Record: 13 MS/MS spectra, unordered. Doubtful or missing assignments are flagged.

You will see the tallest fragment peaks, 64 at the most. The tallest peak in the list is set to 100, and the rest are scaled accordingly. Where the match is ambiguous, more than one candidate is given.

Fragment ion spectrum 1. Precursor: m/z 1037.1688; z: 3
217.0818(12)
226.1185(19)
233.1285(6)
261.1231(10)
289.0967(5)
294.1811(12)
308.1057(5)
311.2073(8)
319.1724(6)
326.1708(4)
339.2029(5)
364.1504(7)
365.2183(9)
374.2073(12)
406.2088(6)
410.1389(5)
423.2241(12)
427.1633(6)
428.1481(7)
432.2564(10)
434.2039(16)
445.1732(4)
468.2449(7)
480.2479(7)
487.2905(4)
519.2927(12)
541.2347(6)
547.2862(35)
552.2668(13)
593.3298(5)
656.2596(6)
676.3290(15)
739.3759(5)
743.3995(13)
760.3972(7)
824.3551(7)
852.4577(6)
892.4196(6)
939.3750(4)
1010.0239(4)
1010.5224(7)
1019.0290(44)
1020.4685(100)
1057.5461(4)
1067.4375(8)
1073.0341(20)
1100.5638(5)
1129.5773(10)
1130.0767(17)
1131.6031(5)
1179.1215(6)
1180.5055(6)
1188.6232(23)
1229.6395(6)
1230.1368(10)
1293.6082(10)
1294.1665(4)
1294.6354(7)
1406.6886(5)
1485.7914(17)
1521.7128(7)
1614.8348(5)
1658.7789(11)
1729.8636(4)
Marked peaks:
217.0818  b2
364.1504  b3
824.3551  y6
939.3750  y7
1067.4375  y8
1073.0341  y17++
1129.5773  y18++
1130.0767  y18++ M+1
1179.1215  y19++
1229.6395  y20++
1230.1368  y20++ M+1
1293.6082  y10
1406.6886  y11
1521.7128  y12
1658.7789  y13
Proposed sequence: TDFC[Carbamidomethyl]QTVLPYLIHDILLQDTNESW[Dioxidation]R
Certainty: moderate, 80%
Lower-ranked matches: something unlisted, very low, 20%

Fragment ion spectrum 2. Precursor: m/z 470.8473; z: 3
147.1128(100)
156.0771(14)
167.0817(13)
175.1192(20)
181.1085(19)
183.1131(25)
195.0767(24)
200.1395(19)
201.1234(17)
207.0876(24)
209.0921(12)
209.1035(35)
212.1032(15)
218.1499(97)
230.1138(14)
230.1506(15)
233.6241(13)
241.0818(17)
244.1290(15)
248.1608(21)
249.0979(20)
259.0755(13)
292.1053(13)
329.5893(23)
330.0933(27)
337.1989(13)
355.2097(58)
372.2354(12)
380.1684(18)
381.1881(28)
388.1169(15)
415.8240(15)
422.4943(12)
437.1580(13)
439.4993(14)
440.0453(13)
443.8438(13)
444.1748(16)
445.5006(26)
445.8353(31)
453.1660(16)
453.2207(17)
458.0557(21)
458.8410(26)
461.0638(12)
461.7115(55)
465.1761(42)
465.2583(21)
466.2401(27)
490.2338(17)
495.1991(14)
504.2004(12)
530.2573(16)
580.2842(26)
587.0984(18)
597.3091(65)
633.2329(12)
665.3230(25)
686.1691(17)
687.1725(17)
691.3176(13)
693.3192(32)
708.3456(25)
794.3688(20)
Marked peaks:
147.1128  y1
200.1395  y2-H2O
201.1234  y2-NH3
218.1499  y2
233.6241  y4-NH3++
337.1989  y3-H2O
355.2097  y3
380.1684  int(NQH)
440.0453  b3-H2O
458.0557  b3
465.1761  precursor-NH3+++
465.2583  y4-H2O
466.2401  y4-NH3
580.2842  y5-NH3
587.0984  b4
597.3091  y5
686.1691  b5
708.3456  y6-NH3
Proposed sequence: QEM[Oxidation]EVQNQHAK, carrying an iron(III) ion in place of three protons (+52.911 Da) at an undetermined site
Certainty: high, 90%
Source protein: Nibrin (NBN, O60934)
Residues: 725-735
Species: Homo sapiens

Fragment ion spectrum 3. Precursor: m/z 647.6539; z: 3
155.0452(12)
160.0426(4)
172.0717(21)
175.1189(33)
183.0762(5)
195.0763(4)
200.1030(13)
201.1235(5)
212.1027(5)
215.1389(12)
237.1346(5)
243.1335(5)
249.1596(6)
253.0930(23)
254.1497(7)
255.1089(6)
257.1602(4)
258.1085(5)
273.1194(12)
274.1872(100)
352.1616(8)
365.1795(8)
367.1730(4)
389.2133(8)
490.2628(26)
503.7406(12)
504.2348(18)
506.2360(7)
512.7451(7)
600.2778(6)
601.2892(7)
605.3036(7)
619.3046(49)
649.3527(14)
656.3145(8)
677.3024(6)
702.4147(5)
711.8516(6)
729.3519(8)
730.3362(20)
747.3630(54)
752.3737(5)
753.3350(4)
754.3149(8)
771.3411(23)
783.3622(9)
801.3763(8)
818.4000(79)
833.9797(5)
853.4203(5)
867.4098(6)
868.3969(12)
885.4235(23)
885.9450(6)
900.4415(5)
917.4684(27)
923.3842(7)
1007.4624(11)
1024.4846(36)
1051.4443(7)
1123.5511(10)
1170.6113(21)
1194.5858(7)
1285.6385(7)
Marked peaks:
155.0452  b2-NH3
172.0717  b2
175.1189  y1
200.1030  int(AQ)
237.1346  int(VH)
253.0930  int(HD)
254.1497  int(PK[Formyl])
255.1089  b3-H2O
257.1602  y2-NH3
258.1085  int(QE)
273.1194  b3
274.1872  y2
352.1616  int(VHD)
365.1795  y6-H2O++
389.2133  y3
490.2628  y4
503.7406  b9-H2O++
504.2348  b9-NH3++
506.2360  int(HDPK[Formyl])
512.7451  b9++
601.2892  y5-H2O
619.3046  y5
656.3145  b6
711.8516  y12++
729.3519  y6-H2O
730.3362  y6-NH3
747.3630  y6
752.3737  y13-H2O++
753.3350  b7-H2O
754.3149  b7-NH3
771.3411  b7
801.3763  y7-NH3
818.4000  y7
868.3969  b8
900.4415  y8-NH3
917.4684  y8
1007.4624  b9-NH3
1024.4846  b9
1123.5511  b10
1170.6113  y10
1194.5858  b11
1285.6385  y11
Proposed sequence: GNTFVHDPK[Formyl]VAQETDVR
Certainty: high, 90%
Precursor mass error: +0.5 ppm
Bonds covered: 14 of 16
Source protein: DNA repair protein RAD50 (RAD50, Q92878)
Residues: 63-79
Species: Homo sapiens
Residues the ladder does not order: G1-N2, F4-V5

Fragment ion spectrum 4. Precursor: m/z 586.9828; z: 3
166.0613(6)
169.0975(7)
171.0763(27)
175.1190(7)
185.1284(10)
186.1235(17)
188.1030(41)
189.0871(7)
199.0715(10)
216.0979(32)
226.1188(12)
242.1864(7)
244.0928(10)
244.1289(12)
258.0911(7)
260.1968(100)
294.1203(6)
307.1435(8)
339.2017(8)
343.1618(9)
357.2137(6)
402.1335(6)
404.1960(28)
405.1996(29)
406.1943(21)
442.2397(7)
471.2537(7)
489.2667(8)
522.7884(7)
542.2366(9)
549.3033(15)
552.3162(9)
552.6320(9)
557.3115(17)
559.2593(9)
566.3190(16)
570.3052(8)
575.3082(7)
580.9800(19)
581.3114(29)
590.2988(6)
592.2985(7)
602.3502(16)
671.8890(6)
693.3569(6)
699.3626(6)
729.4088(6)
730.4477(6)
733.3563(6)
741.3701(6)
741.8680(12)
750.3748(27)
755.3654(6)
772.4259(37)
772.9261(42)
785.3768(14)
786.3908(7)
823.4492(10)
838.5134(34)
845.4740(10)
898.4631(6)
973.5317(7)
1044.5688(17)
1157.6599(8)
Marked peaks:
171.0763  int(TS-H2O)
185.1284  int(IA)
188.1030  a2
189.0871  int(TS)
199.0715  b2-NH3
216.0979  b2
242.1864  y2-H2O
244.0928  int(QD)
244.1289  int(DK)
260.1968  y2
343.1618  int(LND)
357.2137  y3-H2O
471.2537  y4-H2O
489.2667  y4
522.7884  y9++
580.9800  precursor-H2O+++
581.3114  precursor-NH3+++
602.3502  y5
671.8890  y11++
730.4477  y6
741.3701  b13-H2O++
741.8680  b13-NH3++
750.3748  b13++
772.4259  y13++
772.9261  y13++ M+1
845.4740  y7
973.5317  y8
1044.5688  y9
1157.6599  y10
Proposed sequence: NTSNK[Carbamidomethyl]IAQDKLNDIK
Certainty: high, 90%
Precursor mass error: -0.3 ppm
Bonds covered: 10 of 14
Source protein: DNA repair protein RAD50 (RAD50, Q92878)
Residues: 934-948
Species: Homo sapiens
Residues the ladder does not order: N1-T2, S3-N4, N12-D13, I14-K15

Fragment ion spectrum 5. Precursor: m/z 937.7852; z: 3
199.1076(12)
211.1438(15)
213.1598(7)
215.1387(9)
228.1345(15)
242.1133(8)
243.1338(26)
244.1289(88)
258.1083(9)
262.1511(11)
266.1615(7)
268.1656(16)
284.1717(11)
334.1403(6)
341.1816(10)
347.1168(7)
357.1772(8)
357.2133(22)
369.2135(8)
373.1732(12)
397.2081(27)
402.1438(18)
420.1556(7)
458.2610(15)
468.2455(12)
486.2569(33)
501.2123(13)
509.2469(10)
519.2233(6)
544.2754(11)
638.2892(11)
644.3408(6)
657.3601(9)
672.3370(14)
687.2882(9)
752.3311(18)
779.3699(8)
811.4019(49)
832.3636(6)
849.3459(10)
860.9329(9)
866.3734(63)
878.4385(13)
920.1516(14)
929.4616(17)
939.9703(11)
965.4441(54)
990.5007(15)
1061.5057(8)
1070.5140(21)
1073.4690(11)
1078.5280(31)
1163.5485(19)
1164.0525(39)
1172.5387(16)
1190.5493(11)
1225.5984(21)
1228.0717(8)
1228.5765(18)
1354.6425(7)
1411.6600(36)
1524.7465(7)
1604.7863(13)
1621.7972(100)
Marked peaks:
211.1438  int(PI)
213.1598  int(VL)
215.1387  int(LE-CO)
243.1338  int(LE)
244.1289  b3
266.1615  y2-H2O
268.1656  int(PIG)
284.1717  y2
334.1403  int(GEF)
347.1168  int(WC[Carbamidomethyl])
357.2133  b4
397.2081  int(PIGE)
420.1556  int(C[Carbamidomethyl]TGT)
458.2610  a5
468.2455  b5-H2O
486.2569  b5
509.2469  y5
544.2754  int(PIGEF)
638.2892  y6
644.3408  a6
657.3601  int(PIGEFL)
672.3370  b6
752.3311  y7
811.4019  y15++
832.3636  b7
849.3459  y8-NH3
860.9329  y16++
866.3734  y8
939.9703  y18++
965.4441  y9
990.5007  y19++
1061.5057  y10-NH3
1070.5140  y20++
1073.4690  b10-H2O
1078.5280  y10
1163.5485  y21++
1164.0525  y21++ M+1
1172.5387  b11-H2O
1190.5493  b11
1225.5984  y11
1228.0717  y22++
1228.5765  y22++ M+1
1354.6425  y12
1411.6600  y13
1524.7465  y14
1621.7972  y15
Proposed sequence: SGVLEWC[Carbamidomethyl]TGTVPIGEFLVNNED[Dehydrated]GAHK
Certainty: moderate, 80%
Lower-ranked matches: SGVLEWC[Carbamidomethyl]TGTVPIGEFLVNNE[Dehydrated]DGAHK, very low, 5%; something unlisted, very low, 15%
Source protein: Serine-protein kinase ATM (ATM, Q13315)
Residues: 2764-2789
Species: Homo sapiens

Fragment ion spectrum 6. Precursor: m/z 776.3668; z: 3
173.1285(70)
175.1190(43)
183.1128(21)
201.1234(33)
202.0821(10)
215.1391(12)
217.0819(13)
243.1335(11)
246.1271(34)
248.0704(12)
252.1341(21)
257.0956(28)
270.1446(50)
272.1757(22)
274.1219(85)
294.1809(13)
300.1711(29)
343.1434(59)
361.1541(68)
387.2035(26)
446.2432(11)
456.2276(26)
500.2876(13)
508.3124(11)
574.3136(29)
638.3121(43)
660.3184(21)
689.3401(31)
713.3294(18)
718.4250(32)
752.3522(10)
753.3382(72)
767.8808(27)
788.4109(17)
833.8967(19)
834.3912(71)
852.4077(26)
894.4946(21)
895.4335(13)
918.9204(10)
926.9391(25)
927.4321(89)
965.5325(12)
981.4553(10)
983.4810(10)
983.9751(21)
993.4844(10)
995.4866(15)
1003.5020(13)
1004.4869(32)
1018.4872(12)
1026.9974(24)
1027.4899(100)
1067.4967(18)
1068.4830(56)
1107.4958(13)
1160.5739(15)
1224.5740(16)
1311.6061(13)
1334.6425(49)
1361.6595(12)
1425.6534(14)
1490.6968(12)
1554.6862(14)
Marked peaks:
173.1285  int(SL-CO)
175.1190  y1
183.1128  int(SL-H2O)
201.1234  int(SL)
202.0821  int(NS)
215.1391  int(LE-CO)
217.0819  int(SE)
243.1335  int(LE)
246.1271  a2
248.0704  int(C[Carbamidomethyl]S)
272.1757  int(LW-CO)
274.1219  b2
300.1711  int(LW)
343.1434  b3-H2O
361.1541  b3
387.2035  int(SLW)
456.2276  b4-H2O
500.2876  int(SLWL)
574.3136  y5-CH4SO
638.3121  y5
660.3184  b5
689.3401  y6-CH4SO
713.3294  y13++
753.3382  y6
788.4109  y7-CH4SO
834.3912  y15++
852.4077  y7
895.4335  y16-CH4SO++
918.9204  y16-NH3++
927.4321  y16++
981.4553  y8
983.9751  y17++
995.4866  y18-CH4SO++
1004.4869  y9-CH4SO
1018.4872  y18-H2O++
1027.4899  y18++
1068.4830  y9
1107.4958  y19++
1160.5739  y11-CH4SO
1224.5740  y11
1311.6061  y12
1425.6534  y13
1490.6968  y14-CH4SO
1554.6862  y14
Proposed sequence: LC[Carbamidomethyl]SLWLENSGVSEVN[Deamidated]GM[Oxidation]MKR
Certainty: low, 50%
Lower-ranked matches: LC[Carbamidomethyl]SLWLENSGVSEVN[Deamidated]GMM[Oxidation]KR, low, 50%
Source protein: Serine-protein kinase ATM (ATM, Q13315)
Residues: 2487-2506
Species: Homo sapiens

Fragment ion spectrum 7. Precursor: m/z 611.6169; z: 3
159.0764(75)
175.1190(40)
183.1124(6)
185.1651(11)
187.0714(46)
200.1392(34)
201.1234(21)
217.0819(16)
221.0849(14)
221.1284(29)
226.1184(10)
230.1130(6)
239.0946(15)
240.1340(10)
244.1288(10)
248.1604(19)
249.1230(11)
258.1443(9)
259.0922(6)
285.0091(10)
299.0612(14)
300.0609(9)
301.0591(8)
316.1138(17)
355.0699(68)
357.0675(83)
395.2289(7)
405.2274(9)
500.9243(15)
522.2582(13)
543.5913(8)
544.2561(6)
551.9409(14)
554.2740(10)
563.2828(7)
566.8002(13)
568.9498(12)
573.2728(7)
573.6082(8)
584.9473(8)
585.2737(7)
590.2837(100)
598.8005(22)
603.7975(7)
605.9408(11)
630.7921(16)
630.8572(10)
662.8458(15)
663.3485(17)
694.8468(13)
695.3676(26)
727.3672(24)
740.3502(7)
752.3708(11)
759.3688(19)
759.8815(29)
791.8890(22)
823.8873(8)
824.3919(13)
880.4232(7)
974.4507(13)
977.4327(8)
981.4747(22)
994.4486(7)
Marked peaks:
159.0764  a2
175.1190  y1
187.0714  b2
316.1138  b3
405.2274  y3
573.2728  y13+++
573.6082  y13+++ M+1
605.9408  precursor-NH3+++
630.7921  y9++
694.8468  y10++
759.3688  y11++
823.8873  y12++
824.3919  y12++ M+1
Proposed sequence: DAEEKYREMM[Dioxidation]IVMR
Certainty: very low, 20%
Lower-ranked matches: DAEEKYREM[Dioxidation]MIVMR, very low, 15%; something unlisted, moderate, 65%

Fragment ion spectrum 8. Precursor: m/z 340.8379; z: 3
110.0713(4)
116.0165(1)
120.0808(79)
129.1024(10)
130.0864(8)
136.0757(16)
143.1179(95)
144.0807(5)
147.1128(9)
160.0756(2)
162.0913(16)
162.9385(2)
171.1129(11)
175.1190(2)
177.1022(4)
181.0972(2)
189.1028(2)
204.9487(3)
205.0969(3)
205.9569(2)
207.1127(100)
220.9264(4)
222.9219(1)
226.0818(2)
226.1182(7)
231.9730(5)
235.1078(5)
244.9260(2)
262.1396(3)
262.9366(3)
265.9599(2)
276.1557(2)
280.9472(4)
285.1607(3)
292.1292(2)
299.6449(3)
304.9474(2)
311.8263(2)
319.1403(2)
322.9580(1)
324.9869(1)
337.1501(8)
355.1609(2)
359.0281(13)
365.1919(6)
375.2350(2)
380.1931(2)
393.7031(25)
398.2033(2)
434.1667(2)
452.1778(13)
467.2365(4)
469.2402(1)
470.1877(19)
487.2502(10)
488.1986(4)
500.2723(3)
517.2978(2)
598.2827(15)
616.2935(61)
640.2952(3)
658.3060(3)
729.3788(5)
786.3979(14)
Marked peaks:
120.0808  Imm-F
129.1024  y1-H2O
130.0864  y1-NH3
143.1179  int(GI-CO)
147.1128  y1
171.1129  int(GI)
177.1022  int(FG-CO)
205.0969  int(FG)
207.1127  a2
226.1182  y2-H2O
235.1078  b2
292.1292  b3
299.6449  y5-H2O++
311.8263  y8+++
365.1919  y6++
393.7031  y7++
467.2365  y8++
469.2402  y4-H2O
470.1877  int(EDKD[Dehydrated])
487.2502  y4
598.2827  y5-H2O
616.2935  y5
729.3788  y6
786.3979  y7
Proposed sequence: SFGIEDKD[Dehydrated]K
Certainty: low, 45%
Lower-ranked matches: SFGIED[Dehydrated]KDK, low, 45%
Source protein: DNA repair protein RAD50 (RAD50, Q92878)
Residues: 14-22
Species: Homo sapiens

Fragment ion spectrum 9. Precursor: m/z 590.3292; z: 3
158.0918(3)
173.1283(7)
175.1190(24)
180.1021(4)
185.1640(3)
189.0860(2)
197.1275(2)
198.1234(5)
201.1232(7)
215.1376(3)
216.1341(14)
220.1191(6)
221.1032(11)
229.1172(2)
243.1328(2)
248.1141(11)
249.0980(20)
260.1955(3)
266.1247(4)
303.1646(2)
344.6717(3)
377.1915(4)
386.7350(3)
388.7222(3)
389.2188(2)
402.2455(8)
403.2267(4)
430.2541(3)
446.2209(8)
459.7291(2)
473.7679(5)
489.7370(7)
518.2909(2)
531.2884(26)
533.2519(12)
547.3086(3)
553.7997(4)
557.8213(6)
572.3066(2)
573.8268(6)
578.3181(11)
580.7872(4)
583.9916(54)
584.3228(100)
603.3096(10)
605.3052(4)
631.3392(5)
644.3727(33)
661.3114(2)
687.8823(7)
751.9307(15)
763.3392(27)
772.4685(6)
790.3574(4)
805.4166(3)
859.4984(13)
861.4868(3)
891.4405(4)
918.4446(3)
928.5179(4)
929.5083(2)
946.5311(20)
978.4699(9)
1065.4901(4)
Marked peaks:
158.0918  y1-NH3
173.1283  int(TV-CO)
175.1190  y1
198.1234  int(SK-H2O)
201.1232  int(TV)
215.1376  int(IE-CO)
216.1341  int(SK)
229.1172  int(LD)
243.1328  int(IE)
248.1141  b2-H2O
249.0980  b2-NH3
266.1247  b2
303.1646  int(SSK)
377.1915  b3-NH3
386.7350  y6++
402.2455  y3
430.2541  y7++
473.7679  y8++
531.2884  y4
547.3086  y14+++
553.7997  b10-H2O++
573.8268  y10++
583.9916  precursor-H2O+++
584.3228  precursor-NH3+++
605.3052  b5-NH3
631.3392  y11++
644.3727  y5
687.8823  y12++
751.9307  y13++
772.4685  y6
805.4166  b7-NH3
859.4984  y7
928.5179  y8-H2O
929.5083  y8-NH3
946.5311  y8
Proposed sequence: QHKLDTVSSKIELNR at M+1
Certainty: very high, 99%
Bonds covered: 12 of 14
Source protein: DNA repair protein RAD50 (RAD50, Q92878)
Residues: 836-850
Species: Homo sapiens
Residues the ladder does not order: T6-V7, L13-N14

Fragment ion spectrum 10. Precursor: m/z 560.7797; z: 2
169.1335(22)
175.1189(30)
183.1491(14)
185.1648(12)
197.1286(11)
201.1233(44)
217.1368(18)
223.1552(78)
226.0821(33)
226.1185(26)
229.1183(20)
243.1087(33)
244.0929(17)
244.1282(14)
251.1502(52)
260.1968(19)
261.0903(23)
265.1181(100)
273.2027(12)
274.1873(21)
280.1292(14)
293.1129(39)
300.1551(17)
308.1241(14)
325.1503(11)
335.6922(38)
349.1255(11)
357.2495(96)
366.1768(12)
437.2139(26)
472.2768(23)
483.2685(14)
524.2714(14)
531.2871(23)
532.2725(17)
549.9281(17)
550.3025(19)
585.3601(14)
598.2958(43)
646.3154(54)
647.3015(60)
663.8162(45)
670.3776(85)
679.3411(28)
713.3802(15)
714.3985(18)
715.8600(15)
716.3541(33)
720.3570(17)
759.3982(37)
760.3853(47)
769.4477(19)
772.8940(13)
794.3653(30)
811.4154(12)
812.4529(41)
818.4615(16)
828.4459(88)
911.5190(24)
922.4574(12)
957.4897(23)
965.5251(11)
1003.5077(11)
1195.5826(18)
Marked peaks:
260.1968  y2
265.1181  a2
293.1129  b2
357.2495  y3
472.2768  y4
585.3601  y5
714.3985  y6
811.4154  y7-NH3
828.4459  y7
957.4897  y8
Proposed sequence: YENELDPLK
Certainty: very high, 99%
Precursor mass error: +0.0 ppm
Bonds covered: 7 of 8
Source protein: DNA repair protein RAD50 (RAD50, Q92878)
Residues: 244-252
Species: Homo sapiens
Termini: one end was not made by the enzyme
Residues the ladder does not order: L8-K9

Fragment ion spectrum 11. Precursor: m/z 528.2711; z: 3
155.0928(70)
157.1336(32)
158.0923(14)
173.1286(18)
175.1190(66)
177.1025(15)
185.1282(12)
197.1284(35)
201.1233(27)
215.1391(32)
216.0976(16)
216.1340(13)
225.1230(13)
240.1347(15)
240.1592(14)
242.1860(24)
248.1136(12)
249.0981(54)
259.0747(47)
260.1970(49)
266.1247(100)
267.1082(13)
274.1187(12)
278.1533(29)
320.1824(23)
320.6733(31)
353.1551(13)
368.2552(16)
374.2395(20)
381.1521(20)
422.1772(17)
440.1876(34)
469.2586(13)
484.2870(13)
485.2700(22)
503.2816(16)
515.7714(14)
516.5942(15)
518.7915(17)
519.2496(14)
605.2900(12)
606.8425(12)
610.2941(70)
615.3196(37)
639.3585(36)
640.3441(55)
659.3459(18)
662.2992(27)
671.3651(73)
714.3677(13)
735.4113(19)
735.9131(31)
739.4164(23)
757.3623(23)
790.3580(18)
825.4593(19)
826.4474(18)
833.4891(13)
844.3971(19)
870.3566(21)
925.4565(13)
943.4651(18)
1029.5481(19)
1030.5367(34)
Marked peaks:
173.1286  int(SI-CO)
201.1233  int(SI)
216.0976  int(QS)
242.1860  y2-H2O
248.1136  b2-H2O
249.0981  b2-NH3
260.1970  y2
266.1247  b2
267.1082  int(HQ[Deamidated])
320.6733  y5++
353.1551  b3
374.2395  y3
381.1521  int(HQ[Deamidated]N)
422.1772  b4-H2O
440.1876  b4
485.2700  y4-H2O
503.2816  y4
515.7714  y9++
605.2900  b11++
610.2941  b6
640.3441  y5
659.3459  y12++
662.2992  b12++
714.3677  y13-H2O++
739.4164  y6
757.3623  b7
826.4474  y7
844.3971  b8
925.4565  b9-H2O
943.4651  b9
1030.5367  y9
Proposed sequence: HQSSIGFSVHQ[Deamidated]NLK
Certainty: low, 55%
Lower-ranked matches: HQSSIGFSVHQN[Deamidated]LK, low, 40%
Source protein: Serine-protein kinase ATM (ATM, Q13315)
Residues: 674-687
Species: Homo sapiens

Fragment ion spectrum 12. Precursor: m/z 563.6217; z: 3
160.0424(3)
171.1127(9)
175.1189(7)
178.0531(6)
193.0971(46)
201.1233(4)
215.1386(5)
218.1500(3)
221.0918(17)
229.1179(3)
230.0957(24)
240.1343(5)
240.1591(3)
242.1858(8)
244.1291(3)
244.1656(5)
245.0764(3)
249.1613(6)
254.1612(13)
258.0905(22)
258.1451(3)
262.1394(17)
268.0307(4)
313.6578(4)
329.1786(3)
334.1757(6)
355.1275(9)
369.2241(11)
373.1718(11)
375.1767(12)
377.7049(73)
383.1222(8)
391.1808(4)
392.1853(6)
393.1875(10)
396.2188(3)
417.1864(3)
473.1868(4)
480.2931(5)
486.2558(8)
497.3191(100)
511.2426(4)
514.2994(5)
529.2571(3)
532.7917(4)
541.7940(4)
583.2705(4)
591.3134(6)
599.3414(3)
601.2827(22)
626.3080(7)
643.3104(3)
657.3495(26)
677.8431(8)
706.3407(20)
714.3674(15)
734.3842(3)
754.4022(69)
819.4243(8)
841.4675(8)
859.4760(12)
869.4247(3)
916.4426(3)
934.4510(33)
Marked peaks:
193.0971  a2
201.1233  int(DL-CO)
221.0918  b2
229.1179  int(DL)
230.0957  int(PC[Carbamidomethyl]-CO)
240.1343  int(KE-H2O)
242.1858  int(IK)
244.1656  y2
245.0764  int(ED)
249.1613  y4++
254.1612  int(PR)
258.0905  int(PC[Carbamidomethyl])
258.1451  int(KE)
329.1786  y5++
334.1757  b3
373.1718  int(KED)
377.7049  y6++
473.1868  int(EDLD)
480.2931  y4-NH3
486.2558  int(IKED)
497.3191  y4
511.2426  int(PC[Carbamidomethyl]PR)
591.3134  b5
657.3495  y5
677.8431  y11++
706.3407  b6
734.3842  y12++
754.4022  y6
819.4243  b7
869.4247  y7
916.4426  b8-H2O
934.4510  b8
Proposed sequence: GYIKEDLDPC[Carbamidomethyl]PRPK at M+1
Certainty: very high, 99%
Bonds covered: 9 of 13
Source protein: DNA endonuclease RBBP8 (RBBP8, Q99708)
Residues: 866-879
Species: Homo sapiens
Residues the ladder does not order: G1-Y2, K4-E5, P11-R12, P13-K14

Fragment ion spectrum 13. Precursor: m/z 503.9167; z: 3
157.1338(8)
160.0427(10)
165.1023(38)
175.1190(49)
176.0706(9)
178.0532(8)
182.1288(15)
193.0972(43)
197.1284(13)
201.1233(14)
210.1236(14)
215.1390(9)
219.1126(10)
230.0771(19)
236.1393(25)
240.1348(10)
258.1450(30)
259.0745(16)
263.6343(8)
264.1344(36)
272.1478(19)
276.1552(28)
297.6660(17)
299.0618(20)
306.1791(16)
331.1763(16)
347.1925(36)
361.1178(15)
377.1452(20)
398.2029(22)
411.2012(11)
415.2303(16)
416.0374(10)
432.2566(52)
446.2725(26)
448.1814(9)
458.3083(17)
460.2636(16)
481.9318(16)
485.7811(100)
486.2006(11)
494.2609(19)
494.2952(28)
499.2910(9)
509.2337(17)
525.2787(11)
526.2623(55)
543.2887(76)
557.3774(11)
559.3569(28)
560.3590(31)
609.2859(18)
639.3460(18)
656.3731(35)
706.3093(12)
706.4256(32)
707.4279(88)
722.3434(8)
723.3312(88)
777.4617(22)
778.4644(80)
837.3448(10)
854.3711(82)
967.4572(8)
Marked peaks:
258.1450  y2-H2O
263.6343  b5-NH3++
272.1478  b5++
276.1552  y2
347.1925  y3
361.1178  int(MND)
377.1452  int(NDF)
398.2029  b4-NH3
415.2303  b4
448.1814  int(NDFA)
494.2609  y4
525.2787  b5-H2O
526.2623  b5-NH3
543.2887  b5
609.2859  y5
639.3460  b6-NH3
656.3731  b6
706.3093  y6-NH3
723.3312  y6
837.3448  y7-NH3
854.3711  y7
967.4572  y8
Proposed sequence: KTANQLMNDFAEK
Certainty: very high, 99%
Precursor mass error: -0.7 ppm
Bonds covered: 8 of 12
Source protein: DNA repair protein RAD50 (RAD50, Q92878)
Residues: 409-421
Species: Homo sapiens
Termini: one end was not made by the enzyme
Residues the ladder does not order: K1-N4, E12-K13

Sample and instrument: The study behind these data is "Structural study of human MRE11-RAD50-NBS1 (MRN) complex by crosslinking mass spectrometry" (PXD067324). Species sampled: Homo sapiens. Peptides were generated by digestion with trypsin. Acquisition instrument: Orbitrap Exploris 480. Fragment peaks have been charge-reduced to 1+ wherever their charge could be determined.